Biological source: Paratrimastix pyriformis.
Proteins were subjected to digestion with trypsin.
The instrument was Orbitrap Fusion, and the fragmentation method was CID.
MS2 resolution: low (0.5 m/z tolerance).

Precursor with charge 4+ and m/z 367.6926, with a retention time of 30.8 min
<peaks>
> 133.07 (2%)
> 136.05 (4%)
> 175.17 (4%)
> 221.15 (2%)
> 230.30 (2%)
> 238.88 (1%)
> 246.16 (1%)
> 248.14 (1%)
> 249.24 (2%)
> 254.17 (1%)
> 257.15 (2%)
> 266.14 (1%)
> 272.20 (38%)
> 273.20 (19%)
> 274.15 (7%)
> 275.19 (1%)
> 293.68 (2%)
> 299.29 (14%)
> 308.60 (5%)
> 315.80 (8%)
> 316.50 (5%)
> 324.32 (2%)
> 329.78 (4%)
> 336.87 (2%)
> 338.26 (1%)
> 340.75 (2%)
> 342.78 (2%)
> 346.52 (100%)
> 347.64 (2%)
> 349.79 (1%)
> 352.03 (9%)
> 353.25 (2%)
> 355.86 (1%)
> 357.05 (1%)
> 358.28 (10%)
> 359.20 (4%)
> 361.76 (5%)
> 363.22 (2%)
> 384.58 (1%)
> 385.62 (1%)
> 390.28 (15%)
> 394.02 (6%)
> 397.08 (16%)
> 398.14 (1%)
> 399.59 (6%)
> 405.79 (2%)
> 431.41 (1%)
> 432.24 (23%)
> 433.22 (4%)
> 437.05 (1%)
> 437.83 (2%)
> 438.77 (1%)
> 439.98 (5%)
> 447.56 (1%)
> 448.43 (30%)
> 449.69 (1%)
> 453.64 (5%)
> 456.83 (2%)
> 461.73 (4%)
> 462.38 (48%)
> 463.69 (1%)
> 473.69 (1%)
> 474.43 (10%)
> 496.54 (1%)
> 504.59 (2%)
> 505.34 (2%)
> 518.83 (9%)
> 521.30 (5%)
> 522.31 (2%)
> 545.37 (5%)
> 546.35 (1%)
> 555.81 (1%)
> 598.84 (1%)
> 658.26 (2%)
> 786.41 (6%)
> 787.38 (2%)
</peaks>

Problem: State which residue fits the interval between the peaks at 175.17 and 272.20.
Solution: Measured gap 97.03 versus residue mass 97.05: a match to proline (P).

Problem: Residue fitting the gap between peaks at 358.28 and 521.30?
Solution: A residue mass of 163.06, that of tyrosine (Y), matches the observed gap of 163.02.

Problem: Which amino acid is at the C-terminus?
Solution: Arginine, symbol R.

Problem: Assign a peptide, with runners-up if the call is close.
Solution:
1. [TMT6plex]-QYHQHLC[Carbamidomethyl]PR (prob. 99%)

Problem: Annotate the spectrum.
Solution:
mz,ion
175.17,y1+
272.20,y2+
432.24,y3+
545.37,y4+
405.79,y6++
474.43,y7++
358.28,b1+
521.30,b2+
658.26,b3+
329.78,b3++
786.41,b4+
462.38,b5++
518.83,b6++
346.52,b6+++
136.05,immonium Y
433.22,y3+ isotope
522.31,b2+ isotope
546.35,y4+ isotope
787.38,b4+ isotope

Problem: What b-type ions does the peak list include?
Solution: b1, b2, b3, b4, b5 and b6.

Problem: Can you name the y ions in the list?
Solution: y1, y2, y3, y4, y6 and y7.

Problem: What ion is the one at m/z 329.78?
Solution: It is b3++ at m/z 329.78: the first 3 residues (QYH), charge 2+.